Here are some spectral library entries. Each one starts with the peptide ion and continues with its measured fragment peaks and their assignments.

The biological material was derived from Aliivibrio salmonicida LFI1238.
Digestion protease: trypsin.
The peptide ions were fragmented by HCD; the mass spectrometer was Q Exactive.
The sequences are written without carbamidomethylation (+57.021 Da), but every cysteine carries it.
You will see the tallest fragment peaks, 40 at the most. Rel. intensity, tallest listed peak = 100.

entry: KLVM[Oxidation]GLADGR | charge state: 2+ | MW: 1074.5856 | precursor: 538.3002
| m/e | Rel. Int. | assignment |
| :--- | :--- | :--- |
| 84.081 | 87 | immonium K-NH3 |
| 86.097 | 25 | immonium L/I |
| 92.175 | 4 |  |
| 101.108 | 14 | a1 |
| 110.072 | 9 |  |
| 112.087 | 3 | immonium R-NH3 |
| 129.102 | 100 |  |
| 147.113 | 3 |  |
| 158.092 | 5 | y1-NH3 |
| 166.086 | 5 |  |
| 167.055 | 4 |  |
| 175.119 | 8 | y1 |
| 183.149 | 9 |  |
| 185.165 | 8 | internal LV-CO |
| 197.165 | 13 |  |
| 213.160 | 3 | internal LV |
| 215.114 | 4 | y2-NH3 |
| 224.175 | 7 | b2-H2O |
| 225.160 | 5 | b2-NH3 |
| 232.140 | 80 | y2 |
| 242.186 | 9 | b2 |
| 247.111 | 3 | internal VM[Oxidation] |
| 299.061 | 11 |  |
| 301.058 | 5 |  |
| 313.259 | 6 | a3 |
| 323.243 | 5 | b3-H2O |
| 341.254 | 8 | b3 |
| 418.205 | 5 | y4 |
| 424.292 | 6 | b4-CH4SO |
| 506.300 | 17 | precursor-CH4SO++ |
| 530.288 | 3 |  |
| 588.309 | 17 | y6 |
| 671.346 | 15 | y7-CH4SO |
| 735.344 | 11 | y7 |
| 770.414 | 18 | y8-CH4SO |
| 780.461 | 5 | b8-CH4SO |
| 834.413 | 11 | y8 |
| 844.463 | 6 | b8 |
| 883.499 | 7 | y9-CH4SO |
| 947.497 | 3 | y9 |
Posterior probability: 99%

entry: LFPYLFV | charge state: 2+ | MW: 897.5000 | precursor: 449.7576
| m/e | Rel. Int. | assignment |
| :--- | :--- | :--- |
| 70.066 | 15 | immonium P |
| 72.081 | 53 | immonium V |
| 74.061 | 1 |  |
| 84.081 | 2 |  |
| 86.097 | 44 | immonium L/I |
| 92.175 | 3 |  |
| 118.086 | 39 | y1 |
| 120.081 | 100 | immonium F |
| 129.102 | 5 |  |
| 136.076 | 6 | immonium Y |
| 175.119 | 1 |  |
| 217.133 | 1 | internal FP-CO |
| 219.149 | 1 |  |
| 233.128 | 22 | internal PY-CO |
| 233.165 | 22 | a2 |
| 245.128 | 2 | internal FP |
| 249.159 | 1 | internal YL-CO |
| 261.123 | 35 | internal PY |
| 261.159 | 10 | b2 |
| 265.154 | 11 | y2 |
| 277.154 | 1 | internal YL |
| 278.149 | 2 |  |
| 358.212 | 2 | b3 |
| 374.207 | 18 | internal PYL |
| 379.201 | 1 |  |
| 408.191 | 2 | internal FPY |
| 459.297 | 1 |  |
| 487.290 | 2 |  |
| 493.281 | 4 | a4 |
| 521.275 | 4 | b4 |
| 606.363 | 1 |  |
Posterior probability: 95%

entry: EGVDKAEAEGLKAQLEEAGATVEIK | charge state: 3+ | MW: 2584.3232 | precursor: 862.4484
| m/e | Rel. Int. | assignment |
| :--- | :--- | :--- |
| 187.071 | 41 | b2 |
| 200.103 | 31 | internal AQ |
| 226.118 | 64 |  |
| 240.134 | 29 |  |
| 244.129 | 48 | internal DK |
| 260.197 | 100 | y2 |
| 268.129 | 26 | b3-H2O |
| 371.228 | 47 | y3-H2O |
| 383.156 | 24 | b4-H2O |
| 389.239 | 38 | y3 |
| 401.166 | 29 | b4 |
| 488.308 | 25 | y4 |
| 511.251 | 26 | b5-H2O |
| 529.262 | 31 | b5 |
| 582.288 | 46 | b6-H2O |
| 589.355 | 29 | y5 |
| 600.299 | 40 | b6 |
| 640.828 | 33 | b13-H2O++ |
| 649.833 | 25 | b13++ |
| 676.341 | 35 |  |
| 699.369 | 25 |  |
| 711.330 | 23 | b7-H2O |
| 717.414 | 69 | y7 |
| 729.340 | 26 | b7 |
| 740.338 | 37 |  |
| 770.405 | 26 | b15++ |
| 788.451 | 59 | y8 |
| 856.445 | 35 | precursor-H2O+++ |
| 856.778 | 60 | precursor-NH3+++ |
| 917.494 | 62 | y9 |
| 929.001 | 23 | y18++ |
| 993.527 | 22 | y19++ |
| 1029.041 | 40 | y20++ |
| 1046.536 | 99 | y10 |
| 1081.515 | 32 | b11-H2O |
| 1099.527 | 60 | b11 |
| 1159.620 | 77 | y11 |
| 1270.655 | 29 | y12-NH3 |
| 1287.678 | 35 | y12 |
| 1358.716 | 65 | y13 |
Posterior probability: 99%